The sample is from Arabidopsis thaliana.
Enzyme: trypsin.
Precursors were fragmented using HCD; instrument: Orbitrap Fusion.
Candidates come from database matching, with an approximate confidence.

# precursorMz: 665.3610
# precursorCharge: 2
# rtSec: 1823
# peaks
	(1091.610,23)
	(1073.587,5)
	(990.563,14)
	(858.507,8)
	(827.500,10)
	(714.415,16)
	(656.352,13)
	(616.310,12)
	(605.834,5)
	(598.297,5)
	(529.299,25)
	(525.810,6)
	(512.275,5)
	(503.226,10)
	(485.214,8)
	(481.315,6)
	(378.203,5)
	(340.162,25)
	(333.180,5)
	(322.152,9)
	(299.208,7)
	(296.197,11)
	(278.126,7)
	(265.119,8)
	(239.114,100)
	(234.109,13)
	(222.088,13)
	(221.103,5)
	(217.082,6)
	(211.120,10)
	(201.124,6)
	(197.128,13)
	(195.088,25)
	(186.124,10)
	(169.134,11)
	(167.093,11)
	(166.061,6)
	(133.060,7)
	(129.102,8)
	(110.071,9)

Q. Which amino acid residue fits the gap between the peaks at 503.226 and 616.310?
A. It works out to 113.084, which fits leucine or isoleucine (L/I) (residue mass 113.084).

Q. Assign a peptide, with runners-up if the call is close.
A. THTYIGKPVVTN
Confidence: 0.99

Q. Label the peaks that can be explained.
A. 239.11 b2 | 340.16 b3 | 529.30 y5 | 1091.61 y10 | 714.42 y7 | 990.56 y9 | 234.11 y2 | 197.13 internal PV | 656.35 precursor-H2O++ | 616.31 b5 | 296.20 internal PVV | 169.13 internal PV-CO | 503.23 b4 | 827.50 y8 | 186.12 internal GK | 211.12 a2 | 110.07 H immonium | 322.15 b3-H2O | 265.12 internal TY | 485.21 b4-H2O | 133.06 y1 | 299.21 internal IGK | 217.08 y2-NH3 | 201.12 internal VT | 605.83 y11-H2O++ | 512.28 y5-NH3 | 221.10 b2-H2O | 378.20 internal TYI | 333.18 y3 | 598.30 b5-H2O